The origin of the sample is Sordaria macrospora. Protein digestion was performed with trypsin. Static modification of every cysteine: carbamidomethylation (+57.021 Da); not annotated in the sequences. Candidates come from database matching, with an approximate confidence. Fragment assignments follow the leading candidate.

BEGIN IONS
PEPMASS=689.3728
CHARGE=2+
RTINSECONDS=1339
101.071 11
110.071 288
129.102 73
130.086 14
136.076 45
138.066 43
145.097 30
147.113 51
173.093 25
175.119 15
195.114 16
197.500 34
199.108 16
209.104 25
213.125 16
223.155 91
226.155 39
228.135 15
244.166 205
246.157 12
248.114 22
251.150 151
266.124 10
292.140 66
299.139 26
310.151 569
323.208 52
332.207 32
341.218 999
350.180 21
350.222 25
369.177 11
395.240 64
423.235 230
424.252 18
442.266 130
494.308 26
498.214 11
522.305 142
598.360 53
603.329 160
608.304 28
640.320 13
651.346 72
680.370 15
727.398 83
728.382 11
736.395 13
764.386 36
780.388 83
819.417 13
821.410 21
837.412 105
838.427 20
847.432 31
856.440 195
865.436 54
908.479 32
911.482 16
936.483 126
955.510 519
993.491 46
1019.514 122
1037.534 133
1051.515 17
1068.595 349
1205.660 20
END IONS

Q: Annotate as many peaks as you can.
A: 147.113 y1 +K | 244.166 y2 +P | 341.218 y3 +P | 442.266 y4 +T | 598.360 y6 +GV | 727.398 y7 +E | 856.440 y8 +E | 955.510 y9 +V | 1068.595 y10 +L | 1205.660 y11 +H | 603.329 y11^2 | 173.093 b2 +TA | 310.151 b3 +H | 423.235 b4 +L | 522.305 b5 +V | 651.346 b6 +E | 780.388 b7 +E | 837.412 b8 +G | 936.483 b9 +V | 1037.534 b10 +T | 129.102 y1-H2O | 130.086 y1-NH3 | 226.155 y2-H2O | 323.208 y3-H2O | 424.252 y4-H2O | 838.427 y8-H2O | 292.140 b3-H2O | 1019.514 b10-H2O | 145.097 a2 | 395.240 a4 | 494.308 a5 | 908.479 a9 | 680.370 prec-H2O^2 | 195.114 int. PP | 199.108 int. TP | 209.104 int. AH | 223.155 int. HL-CO | 251.150 int. HL | 350.222 int. HLV | 110.071 imm. H

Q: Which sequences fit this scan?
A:
1. TAHLVEEGVTPPK: 99%

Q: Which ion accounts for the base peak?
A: The m/z 341.218 peak is y3, meaning the last 3 residues (PPK), charge 1+.

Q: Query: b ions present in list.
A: b2, b3, b4, b5, b6, b7, b8, b9 and b10.

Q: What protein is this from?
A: Pyrimidine 5'-nucleotidase (SMACR_01726, A0A8S9A1U0), residues 205 to 217.

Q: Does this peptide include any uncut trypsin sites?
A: Count: 0.